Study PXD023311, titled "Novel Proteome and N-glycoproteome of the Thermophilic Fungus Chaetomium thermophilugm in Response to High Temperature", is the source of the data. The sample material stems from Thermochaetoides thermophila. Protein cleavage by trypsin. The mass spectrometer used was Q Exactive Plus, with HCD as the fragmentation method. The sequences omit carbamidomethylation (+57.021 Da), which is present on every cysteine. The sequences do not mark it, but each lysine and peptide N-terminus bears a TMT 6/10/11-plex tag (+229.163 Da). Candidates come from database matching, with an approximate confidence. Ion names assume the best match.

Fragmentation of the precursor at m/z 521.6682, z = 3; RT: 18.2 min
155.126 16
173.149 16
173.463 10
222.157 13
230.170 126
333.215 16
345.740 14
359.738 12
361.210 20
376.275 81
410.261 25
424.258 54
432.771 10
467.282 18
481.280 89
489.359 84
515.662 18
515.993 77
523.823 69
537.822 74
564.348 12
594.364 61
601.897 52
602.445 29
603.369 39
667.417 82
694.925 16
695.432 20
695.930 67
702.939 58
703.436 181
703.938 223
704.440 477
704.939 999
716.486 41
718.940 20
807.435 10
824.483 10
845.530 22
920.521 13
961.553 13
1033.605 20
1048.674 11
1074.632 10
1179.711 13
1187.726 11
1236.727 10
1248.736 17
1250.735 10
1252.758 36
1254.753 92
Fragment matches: {"376.275": "y1 +K", "489.359": "y2 +L", "602.445": "y3 +L", "716.486": "y4 +N", "845.530": "y5 +E", "601.897": "y6^2 +K", "361.210": "b1 +M", "359.738": "b2^2 +K", "424.258": "b3^2 +E", "961.553": "b4 +N", "481.280": "b4^2", "1074.632": "b5 +L", "537.822": "b5^2", "1187.726": "b6 +L", "594.364": "b6^2", "333.215": "a1", "515.662": "precursor-H2O^3", "515.993": "precursor-NH3^3", "230.170": "whole tag"}
Assignment: MKENLLK 99%
Error: -0.4 ppm | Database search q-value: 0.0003 | Protein's organism: Chaetomium thermophilum